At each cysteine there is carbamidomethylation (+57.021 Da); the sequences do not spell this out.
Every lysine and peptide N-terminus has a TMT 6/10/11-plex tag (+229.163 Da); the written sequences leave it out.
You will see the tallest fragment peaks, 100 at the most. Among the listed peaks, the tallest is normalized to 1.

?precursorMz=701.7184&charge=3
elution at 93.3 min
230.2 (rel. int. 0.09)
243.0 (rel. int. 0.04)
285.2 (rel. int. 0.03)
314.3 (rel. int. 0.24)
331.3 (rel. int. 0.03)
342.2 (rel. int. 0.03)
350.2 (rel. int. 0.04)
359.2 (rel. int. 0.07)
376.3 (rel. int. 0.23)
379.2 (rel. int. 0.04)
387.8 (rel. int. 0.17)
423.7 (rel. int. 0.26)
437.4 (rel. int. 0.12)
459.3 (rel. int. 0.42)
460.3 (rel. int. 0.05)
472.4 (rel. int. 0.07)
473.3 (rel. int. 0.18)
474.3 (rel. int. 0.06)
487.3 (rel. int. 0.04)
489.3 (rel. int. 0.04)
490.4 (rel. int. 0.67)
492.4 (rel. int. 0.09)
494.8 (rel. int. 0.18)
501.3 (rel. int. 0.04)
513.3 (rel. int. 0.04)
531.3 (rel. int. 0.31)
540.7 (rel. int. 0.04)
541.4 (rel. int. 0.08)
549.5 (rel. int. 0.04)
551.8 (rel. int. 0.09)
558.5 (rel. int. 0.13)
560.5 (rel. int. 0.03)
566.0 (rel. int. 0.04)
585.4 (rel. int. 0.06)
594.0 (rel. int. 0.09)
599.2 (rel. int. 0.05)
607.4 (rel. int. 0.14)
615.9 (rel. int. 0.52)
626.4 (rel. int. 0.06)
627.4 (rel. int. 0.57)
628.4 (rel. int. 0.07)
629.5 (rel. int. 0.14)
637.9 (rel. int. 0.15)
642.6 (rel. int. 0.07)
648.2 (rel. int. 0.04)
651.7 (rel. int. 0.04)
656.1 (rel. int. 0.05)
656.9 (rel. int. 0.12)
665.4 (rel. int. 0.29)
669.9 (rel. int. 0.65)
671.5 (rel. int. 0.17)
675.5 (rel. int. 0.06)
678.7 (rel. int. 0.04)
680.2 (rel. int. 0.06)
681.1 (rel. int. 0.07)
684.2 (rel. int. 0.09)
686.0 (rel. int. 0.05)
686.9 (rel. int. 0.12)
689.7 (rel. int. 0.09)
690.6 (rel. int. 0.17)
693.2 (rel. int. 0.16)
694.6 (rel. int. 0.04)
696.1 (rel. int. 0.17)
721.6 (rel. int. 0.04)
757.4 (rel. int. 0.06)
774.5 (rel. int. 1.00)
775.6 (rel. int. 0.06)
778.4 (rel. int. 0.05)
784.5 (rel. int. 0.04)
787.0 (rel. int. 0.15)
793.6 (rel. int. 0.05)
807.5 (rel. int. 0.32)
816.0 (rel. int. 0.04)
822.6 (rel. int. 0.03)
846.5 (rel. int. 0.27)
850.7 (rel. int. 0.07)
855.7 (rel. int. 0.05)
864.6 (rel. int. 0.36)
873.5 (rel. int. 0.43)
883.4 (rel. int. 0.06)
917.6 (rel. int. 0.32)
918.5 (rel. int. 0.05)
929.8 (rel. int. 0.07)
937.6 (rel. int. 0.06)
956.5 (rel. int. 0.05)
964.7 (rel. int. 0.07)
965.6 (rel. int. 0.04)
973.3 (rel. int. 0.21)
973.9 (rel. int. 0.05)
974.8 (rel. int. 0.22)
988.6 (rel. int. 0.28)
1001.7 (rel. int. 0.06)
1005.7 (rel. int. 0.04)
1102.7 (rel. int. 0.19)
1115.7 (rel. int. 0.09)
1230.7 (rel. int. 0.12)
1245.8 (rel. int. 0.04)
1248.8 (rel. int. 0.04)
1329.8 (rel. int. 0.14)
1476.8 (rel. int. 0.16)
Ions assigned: 774.5 = y4; 490.4 = y2; 627.4 = y3; 615.9 = b10²⁺; 873.5 = y5; 459.3 = b7²⁺; 864.6 = b14²⁺; 917.6 = b7; 807.5 = b13²⁺; 531.3 = b3; 665.4 = b11²⁺; 988.6 = b8; 846.5 = b6; 314.3 = y3²⁺; 376.3 = y1; 1102.7 = b9; 494.8 = b8²⁺; 473.3 = y2-NH3; 696.1 = prec-H2O³⁺; 387.8 = y4²⁺; 671.5 = a5; 1476.8 = b12; 787.0 = y12²⁺; 1329.8 = b11; 629.5 = y9²⁺; 558.5 = y7²⁺; 437.4 = y5²⁺; 1230.7 = b10; 551.8 = b9²⁺; 1115.7 = y7; 594.0 = y8²⁺; 472.4 = y2-H2O; 359.2 = b1; 474.3 = y2-NH3 13C; 1001.7 = y6; 775.6 = y4 13C; 918.5 = b7 13C; 513.3 = b3-H2O; 331.3 = a1; 822.6 = y13²⁺
Match: ETAPAFAANQVFHNK [0.99]
Modifications: only the fixed ones | Cleavages seen: 12 of 14 | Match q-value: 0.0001 | Neutral mass: 2102.133 Da | Order not fixed by the main ion series: P4-F6

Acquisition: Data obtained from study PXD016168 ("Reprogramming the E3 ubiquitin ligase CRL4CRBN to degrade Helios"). This sample is of Homo sapiens origin. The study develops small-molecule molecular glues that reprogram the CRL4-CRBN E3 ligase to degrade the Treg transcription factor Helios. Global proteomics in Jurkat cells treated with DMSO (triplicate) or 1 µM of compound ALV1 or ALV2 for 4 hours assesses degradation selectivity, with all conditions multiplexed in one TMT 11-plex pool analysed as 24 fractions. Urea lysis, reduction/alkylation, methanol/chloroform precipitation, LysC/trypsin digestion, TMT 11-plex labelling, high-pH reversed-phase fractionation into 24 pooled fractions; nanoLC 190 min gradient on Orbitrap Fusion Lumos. Experimental condition: run type: fraction series; strain: Jurkat; material: cells; health: T-cell acute lymphoblastic leukemia cell line; time: 4 hours; tmt channels: vehicle (DMSO) x3, ALV1 1 µM, ALV2 1 µM; fraction: 17. Peptides were produced with trypsin as the protease. Spectra were acquired by CID fragmentation; the instrument was Orbitrap Fusion Lumos. Low-resolution MS/MS; allow 0.5 m/z on fragment masses.